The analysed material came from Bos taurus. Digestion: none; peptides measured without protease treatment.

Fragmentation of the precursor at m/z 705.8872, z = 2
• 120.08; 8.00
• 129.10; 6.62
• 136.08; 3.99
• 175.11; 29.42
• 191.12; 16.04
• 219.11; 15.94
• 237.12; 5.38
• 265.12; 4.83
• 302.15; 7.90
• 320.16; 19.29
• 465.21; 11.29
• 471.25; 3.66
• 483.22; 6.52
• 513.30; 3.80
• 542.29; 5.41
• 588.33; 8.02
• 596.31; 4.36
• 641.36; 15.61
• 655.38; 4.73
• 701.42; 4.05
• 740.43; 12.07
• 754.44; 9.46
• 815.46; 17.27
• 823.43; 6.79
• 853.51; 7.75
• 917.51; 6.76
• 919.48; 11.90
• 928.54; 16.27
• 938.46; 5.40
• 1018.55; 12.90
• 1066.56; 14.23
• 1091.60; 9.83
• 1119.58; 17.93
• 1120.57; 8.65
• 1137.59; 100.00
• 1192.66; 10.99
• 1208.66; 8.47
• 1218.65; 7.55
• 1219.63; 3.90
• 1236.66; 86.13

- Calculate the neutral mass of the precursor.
  Neutral mass = 2 × (m/z − 1.00728) = 1409.760 Da.

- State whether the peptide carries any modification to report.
  Nope.

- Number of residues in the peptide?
  Its length is 13 residues.

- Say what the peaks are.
  120.08  immonium F
136.08  immonium Y
175.11  y2
191.12  a2
219.11  b2
237.12  internal TY-CO
265.12  internal TY
302.15  b3-H2O
320.16  b3
465.21  b4-H2O
471.25  internal NLDK
483.22  b4
588.33  y6
596.31  b5
701.42  y7
815.46  y8
823.43  b7
928.54  y9
938.46  b8
1066.56  b9
1091.60  y10
1119.58  b10-H2O
1120.57  b10-NH3
1137.59  b10
1192.66  y11
1208.66  a11
1218.65  b11-H2O
1219.63  b11-NH3
1236.66  b11

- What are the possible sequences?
  AFTYINLDKAVVG
ID confidence: high

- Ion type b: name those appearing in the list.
  b2, b3, b4, b5, b7, b8, b9, b10 and b11.

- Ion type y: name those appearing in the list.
  y2, y6, y7, y8, y9, y10 and y11.